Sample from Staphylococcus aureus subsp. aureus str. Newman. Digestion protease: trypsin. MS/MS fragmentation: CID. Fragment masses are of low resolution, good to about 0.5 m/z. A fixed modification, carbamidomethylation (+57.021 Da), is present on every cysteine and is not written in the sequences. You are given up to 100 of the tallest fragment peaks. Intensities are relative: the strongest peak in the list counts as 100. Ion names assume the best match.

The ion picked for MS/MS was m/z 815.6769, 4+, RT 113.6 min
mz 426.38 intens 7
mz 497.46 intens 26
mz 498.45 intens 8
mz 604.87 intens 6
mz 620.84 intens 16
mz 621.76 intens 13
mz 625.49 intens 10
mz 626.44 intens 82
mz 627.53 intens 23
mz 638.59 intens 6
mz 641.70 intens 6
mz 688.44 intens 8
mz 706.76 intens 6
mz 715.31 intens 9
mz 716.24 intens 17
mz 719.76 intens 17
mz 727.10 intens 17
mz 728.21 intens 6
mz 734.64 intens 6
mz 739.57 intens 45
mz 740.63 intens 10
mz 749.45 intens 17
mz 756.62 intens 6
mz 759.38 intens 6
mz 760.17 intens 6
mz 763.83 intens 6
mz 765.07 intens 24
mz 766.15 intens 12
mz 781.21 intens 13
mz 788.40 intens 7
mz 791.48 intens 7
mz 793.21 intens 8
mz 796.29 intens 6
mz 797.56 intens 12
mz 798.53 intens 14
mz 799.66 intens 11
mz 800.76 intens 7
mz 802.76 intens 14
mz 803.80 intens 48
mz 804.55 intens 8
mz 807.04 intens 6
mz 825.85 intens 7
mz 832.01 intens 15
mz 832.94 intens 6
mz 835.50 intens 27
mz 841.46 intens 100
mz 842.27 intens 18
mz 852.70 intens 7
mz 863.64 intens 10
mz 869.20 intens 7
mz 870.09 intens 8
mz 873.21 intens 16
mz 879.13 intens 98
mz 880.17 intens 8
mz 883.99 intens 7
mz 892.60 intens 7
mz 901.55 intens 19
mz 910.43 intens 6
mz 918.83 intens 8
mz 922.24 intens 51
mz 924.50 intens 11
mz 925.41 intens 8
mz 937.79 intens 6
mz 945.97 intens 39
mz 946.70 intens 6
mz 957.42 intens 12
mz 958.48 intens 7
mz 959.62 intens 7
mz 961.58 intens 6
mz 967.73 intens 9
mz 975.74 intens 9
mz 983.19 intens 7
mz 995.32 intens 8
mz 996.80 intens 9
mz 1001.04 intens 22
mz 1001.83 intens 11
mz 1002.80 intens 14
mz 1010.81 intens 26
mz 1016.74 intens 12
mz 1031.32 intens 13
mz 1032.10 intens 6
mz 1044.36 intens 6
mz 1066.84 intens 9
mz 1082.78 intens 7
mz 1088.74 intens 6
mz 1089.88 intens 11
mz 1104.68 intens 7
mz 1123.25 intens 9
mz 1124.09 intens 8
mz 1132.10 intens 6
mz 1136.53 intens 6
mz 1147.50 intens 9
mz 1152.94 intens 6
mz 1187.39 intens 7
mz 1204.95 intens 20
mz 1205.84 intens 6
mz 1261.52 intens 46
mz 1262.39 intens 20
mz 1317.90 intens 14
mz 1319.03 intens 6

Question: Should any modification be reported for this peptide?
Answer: The answer is yes: a heavy SILAC label on K7, a heavy SILAC label on K10, a heavy SILAC label on K14 and a heavy SILAC label on R27.

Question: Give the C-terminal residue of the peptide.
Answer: R (arginine).

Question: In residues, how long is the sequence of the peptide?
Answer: It contains 27 residues.

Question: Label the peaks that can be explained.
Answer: 426.38: y3 +IQR(+10), 497.46: y4 +A, 626.44: y5 +E, 739.57: y6 +I, 852.70: y7 +L, 967.73: y8 +D, 1082.78: y9 +D, 832.01: y14(2+), 1010.81: y17(2+) +PFI, 719.76: y18(3+) +K(+8), 625.49: b5, 756.62: b6 +M, 892.60: b7 +K(+8), 1104.68: b9 +PD, 620.84: b10(2+) +K(+8), 1089.88: b18(2+), 727.10: b18(3+), 1147.50: b19(2+) +D, 1204.95: b20(2+) +D, 803.80: b20(3+), 1261.52: b21(2+) +L, 841.46: b21(3+), 1317.90: b22(2+) +I, 879.13: b22(3+), 922.24: b23(3+) +E, 945.97: b24(3+) +A, 498.45: y4+i, 627.53: y5+i, 740.63: y6+i

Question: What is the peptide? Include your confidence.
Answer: {"VCLDHMK(+8)PDK(+8)PFIK(+8)DLTDDDLIEAIQR(+10)": "99%"}